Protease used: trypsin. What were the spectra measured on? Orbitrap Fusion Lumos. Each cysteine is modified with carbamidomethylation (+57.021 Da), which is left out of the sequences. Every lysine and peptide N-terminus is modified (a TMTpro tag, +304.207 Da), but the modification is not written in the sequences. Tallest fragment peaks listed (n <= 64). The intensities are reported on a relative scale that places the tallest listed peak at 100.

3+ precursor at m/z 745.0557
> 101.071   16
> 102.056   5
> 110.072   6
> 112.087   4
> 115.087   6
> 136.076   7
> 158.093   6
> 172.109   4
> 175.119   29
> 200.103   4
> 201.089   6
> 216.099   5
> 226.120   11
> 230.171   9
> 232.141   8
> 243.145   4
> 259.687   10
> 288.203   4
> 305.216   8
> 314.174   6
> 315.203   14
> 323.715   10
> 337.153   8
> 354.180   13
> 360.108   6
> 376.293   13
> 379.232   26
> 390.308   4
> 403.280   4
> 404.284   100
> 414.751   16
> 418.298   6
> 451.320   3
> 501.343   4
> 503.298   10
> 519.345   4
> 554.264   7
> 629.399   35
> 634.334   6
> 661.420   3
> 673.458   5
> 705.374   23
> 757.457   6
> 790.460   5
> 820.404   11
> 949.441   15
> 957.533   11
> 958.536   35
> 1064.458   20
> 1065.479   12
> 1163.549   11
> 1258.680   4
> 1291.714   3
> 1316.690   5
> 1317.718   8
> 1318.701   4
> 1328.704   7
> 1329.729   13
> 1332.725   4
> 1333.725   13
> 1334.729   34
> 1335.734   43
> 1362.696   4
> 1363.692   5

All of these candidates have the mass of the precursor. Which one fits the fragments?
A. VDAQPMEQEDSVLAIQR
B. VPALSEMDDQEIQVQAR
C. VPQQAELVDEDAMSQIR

Final answer: C, VPQQAELVDEDAMSQIR. Matched b and y ion counts: 2 for A, 3 for B and 14 for C.

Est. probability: 99%
Ions assigned: 101.07 -> imm(Q), 102.06 -> imm(E), 112.09 -> imm(R-NH3), 158.09 -> y1-NH3, 172.11 -> int. QA-CO, 175.12 -> y1, 200.10 -> int. QA, 201.09 -> int. AE, 216.10 -> int. SQ, 226.12 -> int. PQ, 243.15 -> y4-H2O++, 288.20 -> y2, 305.22 -> cleaved tag, 314.17 -> int. AEL, 354.18 -> int. PQQ, 360.11 -> int. DED, 376.29 -> a1, 404.28 -> b1, 501.34 -> b2, 503.30 -> y4, 629.40 -> b3, 634.33 -> y5, 705.37 -> y6, 757.46 -> b4, 820.40 -> y7, 949.44 -> y8, 957.53 -> b6, 1064.46 -> y9, 1163.55 -> y10